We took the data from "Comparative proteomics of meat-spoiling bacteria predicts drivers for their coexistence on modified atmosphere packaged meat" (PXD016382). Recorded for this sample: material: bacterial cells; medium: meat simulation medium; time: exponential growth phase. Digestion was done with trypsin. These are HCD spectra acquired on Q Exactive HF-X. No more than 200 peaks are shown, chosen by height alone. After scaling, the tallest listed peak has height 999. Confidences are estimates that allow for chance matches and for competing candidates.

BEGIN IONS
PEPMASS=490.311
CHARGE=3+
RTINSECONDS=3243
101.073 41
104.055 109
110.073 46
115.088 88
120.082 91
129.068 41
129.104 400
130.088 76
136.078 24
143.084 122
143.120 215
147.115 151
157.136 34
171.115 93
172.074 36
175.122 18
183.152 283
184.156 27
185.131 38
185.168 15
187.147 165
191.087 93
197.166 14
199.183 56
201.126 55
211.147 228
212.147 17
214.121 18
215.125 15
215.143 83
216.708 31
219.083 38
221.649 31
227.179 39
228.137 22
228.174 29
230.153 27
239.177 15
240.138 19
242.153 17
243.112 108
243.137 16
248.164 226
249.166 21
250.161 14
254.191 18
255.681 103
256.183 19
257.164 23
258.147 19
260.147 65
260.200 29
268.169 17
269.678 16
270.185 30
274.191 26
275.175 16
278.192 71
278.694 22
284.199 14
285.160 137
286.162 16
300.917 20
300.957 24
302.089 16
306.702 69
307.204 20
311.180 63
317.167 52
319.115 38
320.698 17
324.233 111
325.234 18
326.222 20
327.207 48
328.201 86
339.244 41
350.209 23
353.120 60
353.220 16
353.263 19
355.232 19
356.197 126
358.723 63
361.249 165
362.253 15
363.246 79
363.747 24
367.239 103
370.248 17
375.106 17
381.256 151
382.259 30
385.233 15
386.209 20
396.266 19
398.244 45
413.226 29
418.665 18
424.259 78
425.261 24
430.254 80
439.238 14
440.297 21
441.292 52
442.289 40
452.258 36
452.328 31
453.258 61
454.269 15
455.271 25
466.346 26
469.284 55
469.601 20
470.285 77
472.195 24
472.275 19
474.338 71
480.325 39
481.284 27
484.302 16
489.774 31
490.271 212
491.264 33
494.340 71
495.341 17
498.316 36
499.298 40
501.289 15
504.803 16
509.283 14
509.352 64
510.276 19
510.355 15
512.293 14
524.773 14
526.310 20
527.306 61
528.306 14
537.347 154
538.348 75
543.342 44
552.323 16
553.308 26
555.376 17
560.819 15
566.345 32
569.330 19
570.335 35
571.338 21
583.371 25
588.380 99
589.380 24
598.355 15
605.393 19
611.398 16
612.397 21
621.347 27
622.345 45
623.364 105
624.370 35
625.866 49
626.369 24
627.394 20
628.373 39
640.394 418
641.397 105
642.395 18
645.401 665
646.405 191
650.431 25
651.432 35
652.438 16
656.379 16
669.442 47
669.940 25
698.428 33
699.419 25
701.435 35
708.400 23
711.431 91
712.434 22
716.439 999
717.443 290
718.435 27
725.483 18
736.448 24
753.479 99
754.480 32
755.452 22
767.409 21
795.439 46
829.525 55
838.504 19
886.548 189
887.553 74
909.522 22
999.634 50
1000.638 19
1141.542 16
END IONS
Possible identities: {"MKPIIGIAGNLLTK": "99%"}
Elemental formula: C67H121N17O17S; Explained intensity: 64%; Backbone bonds with an ion: 12 of 13; Precursor neutral mass: 1467.911 Da
What each peak is:
| m/z | ion |
|---|---|
| 147.115 | y1 |
| 248.164 | y2 |
| 361.249 | y3 |
| 474.338 | y4 |
| 588.380 | y5 |
| 645.401 | y6 |
| 716.439 | y7 |
| 358.723 | y7++ |
| 829.525 | y8 |
| 886.548 | y9 |
| 999.634 | y10 |
| 605.393 | y12++ |
| 669.442 | y13++ |
| 260.147 | b2 |
| 470.285 | b4 |
| 583.371 | b5 |
| 640.394 | b6 |
| 320.698 | b6++ |
| 753.479 | b7 |
| 129.104 | y1-H2O |
| 130.088 | y1-NH3 |
| 230.153 | y2-H2O |
| 627.394 | y6-H2O |
| 628.373 | y6-NH3 |
| 698.428 | y7-H2O |
| 699.419 | y7-NH3 |
| 350.209 | y7-NH3++ |
| 453.258 | b4-NH3 |
| 566.345 | b5-NH3 |
| 623.364 | b6-NH3 |
| 736.448 | b7-NH3 |
| 442.289 | a4 |
| 555.376 | a5 |
| 612.397 | a6 |
| 725.483 | a7 |
| 484.302 | parent-H2O+++ |
| 101.073 | int AG-CO |
| 129.068 | int AG |
| 143.120 | int IG-CO |
| 157.136 | int IA-CO |
| 171.115 | int IG |
| 172.074 | int GN |
| 183.152 | int PI-CO |
| 185.131 | int IA |
| 187.147 | int LT-CO |
| 199.183 | int II-CO |
| 211.147 | int PI |
| 215.143 | int LT |
| 227.179 | int II |
| 228.137 | int NL |
| 242.153 | int GIA |
| 243.112 | int AGN |
| 284.199 | int IIG |
| 285.160 | int GNL |
| 324.233 | int PII |
| 339.244 | int KPI |
| 356.197 | int IAGN |
| 381.256 | int PIIG |
| 398.244 | int GNLL |
| 452.328 | int KPII |
| 494.340 | int PIIGI |
| 104.055 | immonium M |
| 184.156 | int PI-CO isotope |
| 249.166 | y2 isotope |
| 286.162 | int GNL isotope |
| 325.234 | int PII isotope |
| 362.253 | y3 isotope |
| 382.259 | int PIIG isotope |
| 495.341 | int PIIGI isotope |
| 589.380 | y5 isotope |
| 624.370 | b6-NH3 isotope |
| 641.397 | b6 isotope |
| 642.395 | b6 2nd isotope |
| 646.405 | y6 isotope |
| 669.940 | y13++ isotope |
| 717.443 | y7 isotope |
| 754.480 | b7 isotope |
| 887.553 | y9 isotope |
| 1000.638 | y10 isotope |